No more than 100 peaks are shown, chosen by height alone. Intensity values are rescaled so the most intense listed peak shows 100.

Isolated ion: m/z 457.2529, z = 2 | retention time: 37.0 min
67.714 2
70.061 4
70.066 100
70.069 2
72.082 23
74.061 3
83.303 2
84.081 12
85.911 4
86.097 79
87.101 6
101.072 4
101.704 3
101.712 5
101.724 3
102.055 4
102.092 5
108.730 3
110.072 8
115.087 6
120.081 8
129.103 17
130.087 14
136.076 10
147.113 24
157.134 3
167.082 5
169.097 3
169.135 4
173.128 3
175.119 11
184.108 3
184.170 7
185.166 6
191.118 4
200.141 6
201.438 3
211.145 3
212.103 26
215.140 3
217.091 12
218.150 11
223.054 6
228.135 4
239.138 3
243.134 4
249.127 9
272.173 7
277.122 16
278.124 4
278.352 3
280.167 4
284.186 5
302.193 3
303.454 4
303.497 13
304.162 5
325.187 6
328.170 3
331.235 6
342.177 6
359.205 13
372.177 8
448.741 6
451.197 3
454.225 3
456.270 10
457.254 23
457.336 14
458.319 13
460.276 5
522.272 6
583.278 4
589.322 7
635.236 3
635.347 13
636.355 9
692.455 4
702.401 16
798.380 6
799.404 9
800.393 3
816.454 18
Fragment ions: 70.066 = immonium P, 84.081 = immonium K-NH3, 86.097 = immonium L/I, 87.101 = immonium L/I iso1, 102.055 = immonium E, 129.103 = y1-H2O, 130.087 = y1-NH3, 147.113 = y1, 184.108 = a2, 200.141 = y2-H2O, 212.103 = b2, 215.140 = internal LE-CO, 218.150 = y2, 228.135 = internal NL, 243.134 = internal LE, 325.187 = b3, 331.235 = y3, 372.177 = internal LEE, 448.741 = prec-NH3++, 454.225 = b4, 457.254 = prec++, 460.276 = y4, 583.278 = b5, 589.322 = y5, 702.401 = y6, 816.454 = y7
Candidate sequences:
  PNLEELAK, probability 0.99
Modified residues: none
Chemical formula: C40H68N10O14
Calculated monoisotopic mass: 912.4916 Da
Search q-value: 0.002
Source protein: GH23390p (Dmel\CG6028, Q95SI7)
Precursor neutral mass: 912.491 Da
Cleavage: one end was not made by the enzyme
Order taken from the database: none

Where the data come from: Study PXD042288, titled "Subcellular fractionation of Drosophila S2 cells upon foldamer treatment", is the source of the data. The biological source of the sample is Drosophila melanogaster. The sample: material: cultured cells; medium: Schneider's Drosophila medium; time: 48 h. Digestion was done with trypsin. The instrument in this experiment was Q Exactive HF; ions were fragmented by HCD.